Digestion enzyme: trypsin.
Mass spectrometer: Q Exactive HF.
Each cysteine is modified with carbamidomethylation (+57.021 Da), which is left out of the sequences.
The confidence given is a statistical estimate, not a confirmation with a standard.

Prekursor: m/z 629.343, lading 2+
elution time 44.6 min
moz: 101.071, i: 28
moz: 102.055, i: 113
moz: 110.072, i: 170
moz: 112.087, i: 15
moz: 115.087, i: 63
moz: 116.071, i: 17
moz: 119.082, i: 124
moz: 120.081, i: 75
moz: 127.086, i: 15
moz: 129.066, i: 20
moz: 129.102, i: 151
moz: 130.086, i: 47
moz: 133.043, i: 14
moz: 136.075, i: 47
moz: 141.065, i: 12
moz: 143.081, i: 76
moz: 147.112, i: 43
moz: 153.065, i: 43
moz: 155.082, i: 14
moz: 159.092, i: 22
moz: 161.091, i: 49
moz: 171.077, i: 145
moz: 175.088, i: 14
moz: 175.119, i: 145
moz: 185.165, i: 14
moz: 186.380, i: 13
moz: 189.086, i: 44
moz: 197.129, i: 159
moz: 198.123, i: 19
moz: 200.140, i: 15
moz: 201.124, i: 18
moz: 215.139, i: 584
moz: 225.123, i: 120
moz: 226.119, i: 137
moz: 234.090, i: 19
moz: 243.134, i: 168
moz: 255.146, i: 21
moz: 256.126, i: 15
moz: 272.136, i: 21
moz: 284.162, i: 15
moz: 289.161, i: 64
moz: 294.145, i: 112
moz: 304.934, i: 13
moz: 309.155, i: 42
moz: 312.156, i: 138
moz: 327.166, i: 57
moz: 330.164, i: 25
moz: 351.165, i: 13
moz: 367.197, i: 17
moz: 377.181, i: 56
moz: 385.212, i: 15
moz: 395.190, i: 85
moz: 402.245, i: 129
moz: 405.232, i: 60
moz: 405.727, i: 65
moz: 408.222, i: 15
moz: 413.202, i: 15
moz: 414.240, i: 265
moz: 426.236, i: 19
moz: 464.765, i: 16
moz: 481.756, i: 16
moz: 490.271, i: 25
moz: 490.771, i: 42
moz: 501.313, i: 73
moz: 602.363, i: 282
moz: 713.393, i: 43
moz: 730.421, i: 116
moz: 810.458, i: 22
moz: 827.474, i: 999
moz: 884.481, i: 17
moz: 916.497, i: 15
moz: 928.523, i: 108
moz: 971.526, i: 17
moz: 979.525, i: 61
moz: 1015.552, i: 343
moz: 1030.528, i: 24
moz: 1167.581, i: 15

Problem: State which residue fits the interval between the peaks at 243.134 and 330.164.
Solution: The match is serine (S): gap 87.030, residue mass 87.032.

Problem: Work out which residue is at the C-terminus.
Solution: R, that is, arginine.

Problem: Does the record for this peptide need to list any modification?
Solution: No, none to report.

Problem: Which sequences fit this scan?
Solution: ELSTPQTVINR
Estimated confidence: 0.99
Alternative assignments: none

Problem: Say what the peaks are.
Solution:
y7: 827.474
a2: 215.139
y9: 1015.552
y5: 602.363
y7++: 414.240
b2: 243.134
internal ST-H2O: 171.077
y1: 175.119
b3-H2O: 312.156
internal PQ: 226.119
y3: 402.245
b2-H2O: 225.123
y6: 730.421
a1: 102.055
y8: 928.523
y4: 501.313
y7-NH3++: 405.727
y2: 289.161
y7-H2O++: 405.232
internal TPQ: 327.166
internal ST-CO: 161.091
internal ST: 189.086
y6-NH3: 713.393
internal TPQ-H2O: 309.155
immonium Q: 101.071
b3: 330.164
y2-NH3: 272.136
internal PQ-CO: 198.123
internal PQTV: 426.236
internal LS: 201.124
y8++: 464.765
immonium R-NH3: 112.087
b4-H2O: 413.202

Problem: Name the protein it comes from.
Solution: Sushi, von Willebrand factor type A, EGF and pentraxin domain-containing protein 1 (DPMN_153634, A0A9D4FP90), residues 175 to 185.

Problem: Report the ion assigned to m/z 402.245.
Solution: What appears at m/z 402.245 is y3, namely the last 3 residues (INR), charge 1+.